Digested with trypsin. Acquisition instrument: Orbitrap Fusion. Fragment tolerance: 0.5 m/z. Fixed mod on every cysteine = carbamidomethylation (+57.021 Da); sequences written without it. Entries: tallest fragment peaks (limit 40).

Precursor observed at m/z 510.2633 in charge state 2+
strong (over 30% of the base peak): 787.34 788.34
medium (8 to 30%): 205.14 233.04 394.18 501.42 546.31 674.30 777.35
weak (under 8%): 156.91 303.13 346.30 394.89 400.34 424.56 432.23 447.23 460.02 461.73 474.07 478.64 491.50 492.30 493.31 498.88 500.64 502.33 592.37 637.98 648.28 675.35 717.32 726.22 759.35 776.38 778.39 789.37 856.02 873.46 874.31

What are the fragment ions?
  205.14 a2
  233.04 b2
  303.13 y3
  394.18 y7++
  432.23 y4
  474.07 b4
  501.42 p-H2O++
  546.31 y5
  674.30 y6
  675.35 y6 isotope
  717.32 b6
  787.34 y7
  788.34 y7 isotope
  873.46 b8
  874.31 b8 isotope

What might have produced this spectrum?
  TMLQNEGVK (0.99)

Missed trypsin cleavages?
No missed sites.

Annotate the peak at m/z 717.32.
The signal at m/z 717.32 corresponds to b6, namely the first 6 residues (TMLQNE), charge 1+.

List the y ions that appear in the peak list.
y3, y4, y5, y6 and y7.